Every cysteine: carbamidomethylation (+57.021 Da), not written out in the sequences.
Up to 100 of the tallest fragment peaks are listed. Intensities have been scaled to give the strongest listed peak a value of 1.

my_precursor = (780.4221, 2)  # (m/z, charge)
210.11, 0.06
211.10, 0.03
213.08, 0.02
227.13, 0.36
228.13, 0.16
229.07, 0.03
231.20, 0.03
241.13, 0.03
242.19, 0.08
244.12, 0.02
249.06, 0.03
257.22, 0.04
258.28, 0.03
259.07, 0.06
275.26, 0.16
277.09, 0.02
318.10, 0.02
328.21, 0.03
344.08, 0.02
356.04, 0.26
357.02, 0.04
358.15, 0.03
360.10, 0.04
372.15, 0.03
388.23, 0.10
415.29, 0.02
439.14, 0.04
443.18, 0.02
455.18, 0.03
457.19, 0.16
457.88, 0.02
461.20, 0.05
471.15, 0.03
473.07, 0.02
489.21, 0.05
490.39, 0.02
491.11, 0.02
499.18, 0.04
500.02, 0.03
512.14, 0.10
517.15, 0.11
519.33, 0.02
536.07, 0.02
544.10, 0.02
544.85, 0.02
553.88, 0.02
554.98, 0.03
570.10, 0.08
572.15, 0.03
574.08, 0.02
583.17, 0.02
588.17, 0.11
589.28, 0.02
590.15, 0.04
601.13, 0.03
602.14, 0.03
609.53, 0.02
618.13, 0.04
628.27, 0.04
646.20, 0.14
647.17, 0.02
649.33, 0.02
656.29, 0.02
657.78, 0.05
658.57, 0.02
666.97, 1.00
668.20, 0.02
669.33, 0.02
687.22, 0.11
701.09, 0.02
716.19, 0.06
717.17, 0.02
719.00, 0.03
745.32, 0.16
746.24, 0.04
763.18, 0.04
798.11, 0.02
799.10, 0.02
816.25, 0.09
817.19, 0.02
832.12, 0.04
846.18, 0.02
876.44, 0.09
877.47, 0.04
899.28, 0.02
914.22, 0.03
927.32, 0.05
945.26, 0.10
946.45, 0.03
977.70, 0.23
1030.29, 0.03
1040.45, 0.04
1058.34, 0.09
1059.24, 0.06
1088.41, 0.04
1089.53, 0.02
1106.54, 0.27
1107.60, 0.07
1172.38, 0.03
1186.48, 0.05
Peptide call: KVPEETMVEELKK
Reliability: very strong
Next best: none found
Modifications: none | Molecular formula: C68H118N16O23S | Calculated mass: 1558.8276 Da | Precursor error: +1.3 ppm | Explained intensity: 40% | Bond coverage: 9 of 12 | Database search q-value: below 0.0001 | Precursor neutral mass: 1558.830 Da
Interpreted peaks: y2 275.26 | y3 388.23 | y4 517.15 | y5 646.20 | y6 745.32 | y7 876.44 | y8 977.70 | y9 1106.54 | y11(2+) 666.97 | b10 1172.38 | y2-18 257.22 | b2-18 210.11 | y5+i 647.17 | y6+i 746.24 | y7+i 877.47 | y9+i 1107.60

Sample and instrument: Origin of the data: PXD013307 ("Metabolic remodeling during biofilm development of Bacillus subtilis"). The analysed material came from Bacillus subtilis subsp. subtilis NCIB 3610 = ATCC 6051 = DSM 10. The proteins were cleaved with trypsin. Fragmentation used: HCD. MS2 resolution: low (0.5 m/z tolerance).